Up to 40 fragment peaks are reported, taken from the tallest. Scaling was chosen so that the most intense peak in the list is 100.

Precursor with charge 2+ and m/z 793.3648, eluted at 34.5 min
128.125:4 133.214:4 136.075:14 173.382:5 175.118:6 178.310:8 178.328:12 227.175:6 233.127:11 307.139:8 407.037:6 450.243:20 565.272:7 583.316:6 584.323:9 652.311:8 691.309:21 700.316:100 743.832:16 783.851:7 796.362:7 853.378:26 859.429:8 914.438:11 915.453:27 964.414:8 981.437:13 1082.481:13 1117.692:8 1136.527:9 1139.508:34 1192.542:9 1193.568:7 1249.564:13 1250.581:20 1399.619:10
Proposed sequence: VSPYGTQGGSSN(deam)GFAR
Match probability: 99%
Not ruled out: none close
Modifications: deamidation on N12; Calculated mass: 1584.7168 Da; Mass error: -1.1 ppm; Backbone bonds with an ion: 11 of 15; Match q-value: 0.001; Observed mass: 1584.715 Da
Matched peaks:
175.118  y1
450.243  y4
565.272  y5
652.311  y6
796.362  y8
853.378  y9
981.437  y10
1082.481  y11
1139.508  y12
1399.619  y14
700.316  y14 2+
743.832  y15 2+
964.414  y10-NH3
691.309  y14-H2O 2+
136.075  imm. Y

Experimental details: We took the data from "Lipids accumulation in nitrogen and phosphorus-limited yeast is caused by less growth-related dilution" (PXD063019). Species listed for the study: Yarrowia lipolytica and Rhodotorula toruloides. Experimental condition: strain: IFO0880; material: cells; method: label-free data-dependent acquisition, Orbitrap Fusion Lumos. The protease used was trypsin. Fragmentation used: HCD.